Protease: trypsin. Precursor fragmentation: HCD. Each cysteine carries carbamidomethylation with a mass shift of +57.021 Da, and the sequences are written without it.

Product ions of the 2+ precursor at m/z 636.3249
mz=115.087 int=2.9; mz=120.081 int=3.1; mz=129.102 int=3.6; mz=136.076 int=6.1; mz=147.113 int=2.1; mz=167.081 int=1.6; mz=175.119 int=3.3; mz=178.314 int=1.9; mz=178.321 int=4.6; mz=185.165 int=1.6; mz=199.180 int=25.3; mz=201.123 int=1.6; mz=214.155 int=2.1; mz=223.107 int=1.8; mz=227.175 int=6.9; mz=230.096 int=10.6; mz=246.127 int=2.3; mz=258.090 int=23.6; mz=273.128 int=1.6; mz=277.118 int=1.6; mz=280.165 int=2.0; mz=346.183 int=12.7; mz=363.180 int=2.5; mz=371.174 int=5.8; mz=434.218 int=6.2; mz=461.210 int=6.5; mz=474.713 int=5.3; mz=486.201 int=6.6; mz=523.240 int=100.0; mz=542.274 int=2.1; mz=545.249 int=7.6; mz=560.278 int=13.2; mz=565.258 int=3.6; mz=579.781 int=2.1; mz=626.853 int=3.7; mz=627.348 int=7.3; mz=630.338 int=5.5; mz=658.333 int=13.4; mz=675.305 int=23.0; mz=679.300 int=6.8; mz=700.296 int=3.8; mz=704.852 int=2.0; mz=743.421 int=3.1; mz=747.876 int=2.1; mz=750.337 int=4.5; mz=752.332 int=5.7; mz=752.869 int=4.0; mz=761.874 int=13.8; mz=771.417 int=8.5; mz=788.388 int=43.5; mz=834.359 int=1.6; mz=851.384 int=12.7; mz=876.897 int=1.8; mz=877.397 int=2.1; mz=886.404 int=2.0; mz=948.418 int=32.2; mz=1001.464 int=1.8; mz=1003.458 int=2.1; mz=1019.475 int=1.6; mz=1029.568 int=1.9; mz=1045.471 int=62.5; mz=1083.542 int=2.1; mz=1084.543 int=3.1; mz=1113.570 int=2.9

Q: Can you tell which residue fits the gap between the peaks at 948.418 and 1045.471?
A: A gap of 97.053 fits proline (P), residue mass 97.053.

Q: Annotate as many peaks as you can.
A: y1 = 175.119, a2 = 199.180, b2 = 227.175, int. PC-CO = 230.096, int. PC = 258.090, y3 = 346.183, int. IPC = 371.174, y4 = 461.210, y8^2 = 474.713, int. PCLD = 486.201, y9^2 = 523.240, y5 = 560.278, y10^2 = 579.781, y6 = 675.305, int. PCLDVD = 700.296, y7 = 788.388, y8 = 948.418, y9 = 1045.471

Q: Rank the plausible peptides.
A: IIPCLDVDNGR (prob. 99%)
Probable second peptide in the scan: RDICLIPSSAHGTNPATANMAGMR, charge 4, m/z 636.06; its peaks: y3 = 363.180, y4 = 434.218, b4 = 545.249, y5 = 565.258, b5 = 658.333, y6 = 679.300, y7 = 750.337, b6 = 771.417, y8 = 851.384, y10 = 1019.475, b10 = 1113.570